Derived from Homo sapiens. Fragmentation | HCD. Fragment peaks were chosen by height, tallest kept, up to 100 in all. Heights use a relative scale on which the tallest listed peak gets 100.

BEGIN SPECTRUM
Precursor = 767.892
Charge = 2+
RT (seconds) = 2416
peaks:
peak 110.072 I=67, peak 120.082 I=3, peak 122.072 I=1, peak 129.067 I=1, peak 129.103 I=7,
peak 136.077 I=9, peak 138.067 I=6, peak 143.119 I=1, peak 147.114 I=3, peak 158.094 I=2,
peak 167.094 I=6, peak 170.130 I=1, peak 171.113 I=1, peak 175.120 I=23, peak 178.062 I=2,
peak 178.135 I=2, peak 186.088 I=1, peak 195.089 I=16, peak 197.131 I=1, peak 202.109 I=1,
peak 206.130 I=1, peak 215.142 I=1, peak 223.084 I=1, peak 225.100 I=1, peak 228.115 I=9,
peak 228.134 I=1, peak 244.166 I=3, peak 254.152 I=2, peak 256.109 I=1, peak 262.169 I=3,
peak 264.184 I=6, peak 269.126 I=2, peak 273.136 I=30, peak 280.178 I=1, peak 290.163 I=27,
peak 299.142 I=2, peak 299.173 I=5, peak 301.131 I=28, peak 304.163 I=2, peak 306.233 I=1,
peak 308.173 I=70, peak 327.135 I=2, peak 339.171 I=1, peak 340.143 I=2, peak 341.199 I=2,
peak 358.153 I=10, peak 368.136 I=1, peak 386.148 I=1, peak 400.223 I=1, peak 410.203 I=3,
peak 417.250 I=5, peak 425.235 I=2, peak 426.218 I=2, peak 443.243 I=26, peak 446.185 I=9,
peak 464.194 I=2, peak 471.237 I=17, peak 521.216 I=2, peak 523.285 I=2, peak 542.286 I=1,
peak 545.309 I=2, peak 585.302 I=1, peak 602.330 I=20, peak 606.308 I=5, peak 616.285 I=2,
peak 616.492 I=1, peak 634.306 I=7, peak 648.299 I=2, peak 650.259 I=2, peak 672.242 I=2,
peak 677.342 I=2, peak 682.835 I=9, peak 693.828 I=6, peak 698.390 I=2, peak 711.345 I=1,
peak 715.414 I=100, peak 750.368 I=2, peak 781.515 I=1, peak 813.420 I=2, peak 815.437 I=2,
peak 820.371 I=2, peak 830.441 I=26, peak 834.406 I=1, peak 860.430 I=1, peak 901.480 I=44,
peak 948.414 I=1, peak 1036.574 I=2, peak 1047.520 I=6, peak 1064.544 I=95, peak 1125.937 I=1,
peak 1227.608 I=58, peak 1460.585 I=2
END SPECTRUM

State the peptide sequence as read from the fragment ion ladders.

Neutral mass 1533.769 Da (precursor m/z 767.892, 2+).

The y-ion series, read from the C-terminus, with a start of 19.018 (water plus a proton):
y1 175.120: +156.102 = R
y2 304.163: +129.043 = E
y3 417.250: +113.087 = L/I
y4 545.309: +128.059 = Q
y5 602.330: +57.021 = G
y6 715.414: +113.084 = L/I
y7 830.441: +115.027 = D
y8 901.480: +71.039 = A
y9 1064.544: +163.064 = Y
y10 1227.608: +163.064 = Y
Last y -> MH+ (whole peptide): 307.17 = a gap of unknown composition

For the b series, read from the N-terminus and start from a proton (1.007):
b2 171.113: +170.106 = maybe A + V, or G + L/I; order not shown
b3 308.173: +137.060 = H
b4 471.237: +163.064 = Y
b5 634.306: +163.069 = Y
b ion 820.371: +186.065 = maybe W, or A + D, or E + G; order not shown

Combined: (170.106 Da)HYYADLGQLER. These steps give only the mass of each gap. Leu and Ile weigh the same, so both are written L.

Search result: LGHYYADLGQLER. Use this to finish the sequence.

The gap of 170.106 is LG, calculated 170.106.
Peptide mass: 1533.758 Da (calculated).

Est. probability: 99%
Fragment annotation: {"y1": 175.12, "y2": 304.16, "y3": 417.25, "y4": 545.31, "y5": 602.33, "y6": 715.41, "y7": 830.44, "y8": 901.48, "y9": 1064.54, "y10": 1227.61, "y11 2+": 682.84, "y12 2+": 711.35, "b2": 171.11, "b3": 308.17, "b4": 471.24, "b5": 634.31, "b7": 820.37, "y1-NH3": 158.09, "y3-NH3": 400.22, "y5-NH3": 585.30, "y6-NH3": 698.39, "y7-NH3": 813.42, "y9-NH3": 1047.52, "b3-H2O": 290.16, "b5-H2O": 616.29, "a2": 143.12, "a3": 280.18, "a4": 443.24, "a5": 606.31, "internal GH-CO": 167.09, "internal GQ": 186.09, "internal GH": 195.09, "internal HY-CO": 273.14, "internal YY-CO": 299.14, "internal LGQ": 299.17, "internal HY": 301.13, "internal YY": 327.14, "internal GHY": 358.15, "internal HYY": 464.19, "internal GHYY": 521.22, "immonium H": 110.07, "immonium Y": 136.08}